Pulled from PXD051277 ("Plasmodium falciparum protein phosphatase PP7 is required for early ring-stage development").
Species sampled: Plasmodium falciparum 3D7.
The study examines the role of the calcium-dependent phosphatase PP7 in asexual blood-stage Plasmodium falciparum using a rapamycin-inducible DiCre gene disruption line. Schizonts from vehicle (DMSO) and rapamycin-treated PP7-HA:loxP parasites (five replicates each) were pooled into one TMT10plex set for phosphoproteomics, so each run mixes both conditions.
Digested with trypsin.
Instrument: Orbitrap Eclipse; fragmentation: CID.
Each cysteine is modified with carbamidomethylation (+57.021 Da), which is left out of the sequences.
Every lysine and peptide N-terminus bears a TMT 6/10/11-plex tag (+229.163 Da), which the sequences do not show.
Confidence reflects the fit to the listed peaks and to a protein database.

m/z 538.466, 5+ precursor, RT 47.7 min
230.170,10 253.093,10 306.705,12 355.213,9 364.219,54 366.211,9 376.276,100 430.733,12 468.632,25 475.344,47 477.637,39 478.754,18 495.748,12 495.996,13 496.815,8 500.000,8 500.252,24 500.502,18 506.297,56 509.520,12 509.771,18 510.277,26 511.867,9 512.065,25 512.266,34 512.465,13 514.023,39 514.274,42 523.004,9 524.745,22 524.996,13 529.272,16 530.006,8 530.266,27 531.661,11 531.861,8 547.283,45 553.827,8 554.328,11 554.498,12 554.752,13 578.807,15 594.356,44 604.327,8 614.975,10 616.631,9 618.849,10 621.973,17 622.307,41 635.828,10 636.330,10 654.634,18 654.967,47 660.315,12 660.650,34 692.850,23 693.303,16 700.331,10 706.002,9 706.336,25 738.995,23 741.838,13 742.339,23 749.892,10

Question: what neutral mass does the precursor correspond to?
(m/z − 1.00728) × 5 = 2687.294 Da.

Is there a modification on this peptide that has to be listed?
Yes. Modification entry: phosphorylation on S7.

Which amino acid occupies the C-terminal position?
Lysine, i.e. K.

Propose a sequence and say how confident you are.
NIHHEQS(ph)VNNLHNDDHVK
Estimated probability: 0.99
Next best: none found

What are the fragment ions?
230.170 is intact tag, 306.705 is y_3++, 355.213 is y_4-H2O++, 364.219 is y_4++, 366.211 is b_4++, 376.276 is y_1+, 430.733 is b_5++, 475.344 is y_2+, 478.754 is y_6++, 529.272 is b_7-H3PO4++, 547.283 is y_7++, 578.807 is b_8-H3PO4++, 594.356 is b_3+, 635.828 is b_9-H3PO4++, 636.330 is b_9-H3PO4++ M+1, 654.634 is b_14+++, 692.850 is b_10-H3PO4++, 741.838 is b_10++, 742.339 is b_10++ M+1

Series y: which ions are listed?
y1, y2, y3, y4, y6 and y7.

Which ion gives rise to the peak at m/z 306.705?
At m/z 306.705: y_3++, corresponding to the last 3 residues (HVK), charge 2+.

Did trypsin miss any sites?
No.

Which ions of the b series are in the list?
b3, b4, b5, b10 and b14.